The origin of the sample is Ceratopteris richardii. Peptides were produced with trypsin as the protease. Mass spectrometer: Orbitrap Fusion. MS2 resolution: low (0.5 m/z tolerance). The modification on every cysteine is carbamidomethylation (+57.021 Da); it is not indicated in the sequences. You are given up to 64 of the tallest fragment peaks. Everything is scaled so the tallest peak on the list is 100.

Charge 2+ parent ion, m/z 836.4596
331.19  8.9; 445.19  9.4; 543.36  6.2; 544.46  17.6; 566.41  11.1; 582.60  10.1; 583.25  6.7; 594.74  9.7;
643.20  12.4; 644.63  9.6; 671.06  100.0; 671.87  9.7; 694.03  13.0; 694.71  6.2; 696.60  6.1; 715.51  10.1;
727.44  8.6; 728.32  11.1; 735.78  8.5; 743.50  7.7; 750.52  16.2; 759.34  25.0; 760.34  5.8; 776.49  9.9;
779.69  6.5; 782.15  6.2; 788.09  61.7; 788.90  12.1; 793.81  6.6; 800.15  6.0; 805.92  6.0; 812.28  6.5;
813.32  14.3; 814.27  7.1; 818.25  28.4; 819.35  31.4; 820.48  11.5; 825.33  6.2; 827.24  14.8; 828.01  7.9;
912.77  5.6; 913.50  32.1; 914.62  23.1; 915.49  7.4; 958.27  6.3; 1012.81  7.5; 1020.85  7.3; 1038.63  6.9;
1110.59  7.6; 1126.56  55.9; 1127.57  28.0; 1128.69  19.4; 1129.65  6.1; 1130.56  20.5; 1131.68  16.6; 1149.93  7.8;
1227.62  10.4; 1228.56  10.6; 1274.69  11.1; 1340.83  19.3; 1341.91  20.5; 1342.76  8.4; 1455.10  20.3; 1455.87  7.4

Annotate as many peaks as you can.
331.19 y3 +LAK, 445.19 y4 +N, 544.46 y5 +V, 913.50 y9, 1012.81 y10 +V, 1126.56 y11 +N, 694.03 y13^2 +LM(ox), 750.52 y14^2 +L, 759.34 b7, 1227.62 b12, 1341.91 b13 +N, 696.60 y7-18, 812.28 b8-18, 813.32 b8-17, 1110.59 b11-18, 643.20 b6-17 or y6, 760.34 b7 iso1, 814.27 b8-17 iso1, 914.62 y9 iso1, 1127.57 y11 iso1, 1342.76 b13 iso1

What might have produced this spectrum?
1. DGLLM(ox)NVAQAVVNLAK	0.99

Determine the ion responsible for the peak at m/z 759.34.
At m/z 759.34: b7, corresponding to the first 7 residues (DGLLMNV), charge 1+.

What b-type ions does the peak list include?
b7, b12 and b13.